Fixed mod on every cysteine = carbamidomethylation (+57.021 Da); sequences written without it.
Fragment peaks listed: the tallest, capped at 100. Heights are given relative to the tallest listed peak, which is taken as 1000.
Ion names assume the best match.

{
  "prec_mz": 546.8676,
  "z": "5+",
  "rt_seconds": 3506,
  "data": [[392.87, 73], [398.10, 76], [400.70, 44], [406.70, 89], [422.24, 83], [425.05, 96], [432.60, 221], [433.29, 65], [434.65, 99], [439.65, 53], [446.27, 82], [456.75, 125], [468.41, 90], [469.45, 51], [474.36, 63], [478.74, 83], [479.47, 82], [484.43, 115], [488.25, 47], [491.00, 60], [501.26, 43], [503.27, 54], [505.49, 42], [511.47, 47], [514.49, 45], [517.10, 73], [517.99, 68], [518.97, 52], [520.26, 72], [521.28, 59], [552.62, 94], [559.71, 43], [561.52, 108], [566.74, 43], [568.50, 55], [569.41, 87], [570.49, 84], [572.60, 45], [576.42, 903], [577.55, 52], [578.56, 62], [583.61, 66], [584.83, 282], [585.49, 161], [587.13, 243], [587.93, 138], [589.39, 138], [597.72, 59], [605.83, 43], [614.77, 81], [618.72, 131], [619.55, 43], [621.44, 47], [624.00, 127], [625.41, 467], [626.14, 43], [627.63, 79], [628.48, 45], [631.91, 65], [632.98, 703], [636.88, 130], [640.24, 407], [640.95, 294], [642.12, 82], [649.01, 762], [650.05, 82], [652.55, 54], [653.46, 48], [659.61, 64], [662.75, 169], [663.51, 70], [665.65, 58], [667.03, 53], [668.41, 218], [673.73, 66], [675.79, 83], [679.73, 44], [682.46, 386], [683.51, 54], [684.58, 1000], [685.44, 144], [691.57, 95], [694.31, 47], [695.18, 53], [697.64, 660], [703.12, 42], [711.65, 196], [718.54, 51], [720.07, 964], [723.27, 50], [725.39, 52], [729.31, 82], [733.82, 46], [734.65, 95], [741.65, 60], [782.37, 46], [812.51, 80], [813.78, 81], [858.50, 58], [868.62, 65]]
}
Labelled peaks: [(684.58, "y13^2+"), (649.01, "y12^2+"), (632.98, "b10^2+"), (682.46, "y6"), (468.41, "y4"), (406.70, "b7^2+ or y7^2+"), (569.41, "y5"), (812.51, "b7"), (683.51, "y6 iso1")]
Peptide candidates:
* TPRDENVYECVAQNSVGEITIHAK - confident
Elemental formula: C115H184N34O41S; Precursor mass error: -2.3 ppm; Explained intensity: 23%; Backbone bonds with an ion: 7 of 23; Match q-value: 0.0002; Protein: Receptor-type tyrosine-protein phosphatase S (Ptprs, B0V2N1); Taxon: Mus musculus; Order taken from the database: T1-V7, Y8-C10, Q13-E18, I21-K24

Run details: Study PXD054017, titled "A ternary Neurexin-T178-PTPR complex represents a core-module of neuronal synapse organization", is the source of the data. Species listed for the study: Mus musculus and Rattus norvegicus. The sample: material: brain membrane fraction; treatment: affinity purification with anti-NRX1-3; method: Orbitrap Elite, CID top10. Cleavage enzyme: trypsin. Peptides were fragmented with CID. Expect fragment mass errors of up to 0.5 m/z.